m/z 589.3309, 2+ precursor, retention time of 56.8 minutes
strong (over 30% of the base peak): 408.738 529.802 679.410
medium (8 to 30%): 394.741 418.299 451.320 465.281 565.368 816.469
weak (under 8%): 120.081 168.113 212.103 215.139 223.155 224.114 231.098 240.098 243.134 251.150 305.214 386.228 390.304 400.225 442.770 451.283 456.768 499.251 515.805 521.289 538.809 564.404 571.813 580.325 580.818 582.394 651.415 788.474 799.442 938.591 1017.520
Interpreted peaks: Imm-F at 120.081, internal LE-CO at 215.139, internal HL-CO at 223.155, y2-H2O at 231.098, internal LE at 243.134, internal HL at 251.150, whole tag at 305.214, a1 at 390.304, b4-NH3++ at 400.225, b4++ at 408.738, b1 at 418.299, b5-NH3++ at 456.768, b5++ at 465.281, y4 at 499.251, b6-NH3++ at 521.289, b6++ at 529.802, b2 at 565.368, prec-H2O++ at 580.325, prec-NH3++ at 580.818, a3 at 651.415, b3 at 679.410, a4 at 788.474, b4-NH3 at 799.442, b4 at 816.469
Best hit: [+304.2071]-LFNHLET, 99%
Modifications: a TMTpro tag on the N-terminus
Chemical formula: C48[13C]7H85N11[15N]2O15
Theoretical neutral mass: 1176.6464 Da
Explained intensity: 81%
Measured neutral mass: 1176.647 Da

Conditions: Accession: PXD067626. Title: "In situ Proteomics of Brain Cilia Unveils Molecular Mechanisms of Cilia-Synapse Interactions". The specimen is from Mus musculus. Sample conditions: extract: streptavidin-enriched biotinylated proteins; fraction: fraction 5. Cleavage enzyme: trypsin. Fragmentation by HCD.